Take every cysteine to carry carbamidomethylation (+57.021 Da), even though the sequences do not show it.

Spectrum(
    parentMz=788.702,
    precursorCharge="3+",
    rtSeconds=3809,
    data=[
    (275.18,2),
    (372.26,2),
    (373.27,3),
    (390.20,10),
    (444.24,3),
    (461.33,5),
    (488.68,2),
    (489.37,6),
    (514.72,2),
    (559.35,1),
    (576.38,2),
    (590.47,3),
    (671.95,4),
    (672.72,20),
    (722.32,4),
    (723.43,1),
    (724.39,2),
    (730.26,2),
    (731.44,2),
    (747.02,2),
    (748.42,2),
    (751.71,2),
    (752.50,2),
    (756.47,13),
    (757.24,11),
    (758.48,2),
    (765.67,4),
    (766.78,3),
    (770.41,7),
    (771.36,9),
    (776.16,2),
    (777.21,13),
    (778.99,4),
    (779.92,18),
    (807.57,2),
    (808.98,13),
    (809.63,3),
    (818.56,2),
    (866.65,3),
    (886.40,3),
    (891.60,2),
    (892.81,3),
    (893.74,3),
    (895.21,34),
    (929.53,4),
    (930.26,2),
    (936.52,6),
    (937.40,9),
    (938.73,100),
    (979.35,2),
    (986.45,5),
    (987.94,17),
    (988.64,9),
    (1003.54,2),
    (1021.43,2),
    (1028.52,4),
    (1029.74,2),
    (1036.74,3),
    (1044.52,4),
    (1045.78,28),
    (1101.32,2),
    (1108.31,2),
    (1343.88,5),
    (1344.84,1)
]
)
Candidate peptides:
1. CNDVSGDSSVPVLHCNEVIEK[+6.0201], probability 0.90
Mods: a heavy SILAC label on K21; Elemental formula: C90[13C]6H156N28O37S2; Share of listed intensity explained: 63%; Protein: U3 small nucleolar RNA-associated protein 8 (UTP8, P53276); Protein positions: 443-463; Protein's organism: Saccharomyces cerevisiae; Neutral mass: 2363.084 Da; Order taken from the database: C1-N2, P11-K21
Ion assignments:
938.73 → y17^2
895.21 → y16^2
1045.78 → y19^2
672.72 → y11^2
987.94 → y18^2
808.98 → y14^2
756.47 → y13-H2O^2
390.20 → b3
489.37 → b4
1343.88 → y11
461.33 → a4
765.67 → y13^2
722.32 → y12^2
866.65 → y15^2
373.27 → b3-NH3
1036.74 → y19-H2O^2
748.42 → b7
275.18 → b2
1021.43 → b10
731.44 → b7-NH3
1344.84 → y11 isotope

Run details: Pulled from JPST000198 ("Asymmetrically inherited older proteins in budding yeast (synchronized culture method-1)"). Material from Saccharomyces cerevisiae was analysed. Sample details: material: mother cells; treatment: alpha-factor synchronization; time: one cell cycle after G1 release; fraction: fraction 3. Enzyme used for proteolysis: trypsin. Measurements were performed with LTQ Orbitrap as the instrument. Low-resolution MS/MS; allow 0.5 m/z on fragment masses.